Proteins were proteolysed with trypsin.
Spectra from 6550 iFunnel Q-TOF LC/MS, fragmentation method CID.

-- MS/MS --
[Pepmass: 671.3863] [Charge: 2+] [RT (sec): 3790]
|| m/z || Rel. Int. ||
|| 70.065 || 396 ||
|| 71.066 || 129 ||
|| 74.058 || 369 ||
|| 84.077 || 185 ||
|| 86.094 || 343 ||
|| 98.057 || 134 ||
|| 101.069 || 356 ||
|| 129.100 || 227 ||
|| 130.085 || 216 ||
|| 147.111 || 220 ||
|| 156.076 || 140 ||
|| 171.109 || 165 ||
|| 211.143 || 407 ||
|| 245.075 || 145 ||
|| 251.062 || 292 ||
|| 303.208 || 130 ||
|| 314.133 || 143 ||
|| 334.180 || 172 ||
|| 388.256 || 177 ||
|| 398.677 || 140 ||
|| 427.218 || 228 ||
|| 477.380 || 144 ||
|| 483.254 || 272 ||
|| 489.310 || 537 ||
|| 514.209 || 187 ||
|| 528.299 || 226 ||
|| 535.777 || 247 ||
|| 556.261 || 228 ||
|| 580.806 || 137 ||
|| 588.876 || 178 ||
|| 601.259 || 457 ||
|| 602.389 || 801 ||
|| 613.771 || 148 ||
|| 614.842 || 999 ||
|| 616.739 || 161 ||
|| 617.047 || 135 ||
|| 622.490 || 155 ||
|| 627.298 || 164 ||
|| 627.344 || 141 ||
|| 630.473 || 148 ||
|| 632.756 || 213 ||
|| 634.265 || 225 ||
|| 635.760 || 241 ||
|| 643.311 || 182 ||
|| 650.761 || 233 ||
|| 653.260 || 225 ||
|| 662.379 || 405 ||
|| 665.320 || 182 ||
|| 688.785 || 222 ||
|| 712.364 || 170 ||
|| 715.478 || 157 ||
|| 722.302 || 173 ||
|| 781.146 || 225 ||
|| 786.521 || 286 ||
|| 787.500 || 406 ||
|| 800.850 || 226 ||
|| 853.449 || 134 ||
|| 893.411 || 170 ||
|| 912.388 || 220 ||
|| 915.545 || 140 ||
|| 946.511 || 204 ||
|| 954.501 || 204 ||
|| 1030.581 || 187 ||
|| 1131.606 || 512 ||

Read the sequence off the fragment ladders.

At charge 2+, a precursor m/z of 671.3863 gives a neutral mass of 1340.758 Da.

Series: y; read from: C-terminus; start: water plus a proton (19.018):
y1 147.111: +128.093 = K
y3 388.256: +241.145 = a gap consistent with L/I + Q
y4 489.310: +101.054 = T
y5 602.389: +113.079 = L/I
y6 715.478: +113.089 = L/I
y7 786.521: +71.043 = A
y8 915.545: +129.024 = E
y9 1030.581: +115.036 = D
The last y ion falls 311.18 short of MH+, which corresponds to a stretch that the mass alone does not identify

b-ion ladder, read starting at the N-terminus, from a single proton (1.007):
b2 211.143: +210.136 = a gap consistent with L/I + P
b4 427.218: +216.075 = a gap consistent with D + T, or E + S
b5 556.261: +129.043 = E
b6 627.298: +71.037 = A
b? 954.501: +327.203 = a stretch that the mass alone does not identify
Subtract the last b ion from the whole peptide (MH+, less water): 369.25 = a stretch that the mass alone does not identify

Given the precursor mass, the b ion at 211.143 and the y ion at 1030.581 break bonds that are 101.05 apart: T

Sequence with mass gaps: (210.136 Da)TDEALLT(241.145 Da)K. Any L could be I.

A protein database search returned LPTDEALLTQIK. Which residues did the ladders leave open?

210.136: LP, 210.137 by calculation
241.145: QI, 241.143 by calculation
The whole peptide comes to 1340.755 Da, against 1340.758 measured.

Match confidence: 99%
Marked peaks: y1 (147.111), y3 (388.256), y4 (489.310), y5 (602.389), y6 (715.478), y7 (786.521), y8 (915.545), y9 (1030.581), y10 (1131.606), y11++ (614.842), b2 (211.143), b4 (427.218), b5 (556.261), b6 (627.298), b9 (954.501), y1-NH3 (130.085), p-H2O++ (662.379), DE internal (245.075), PTD internal (314.133), immonium P (70.065), immonium L/I (86.094)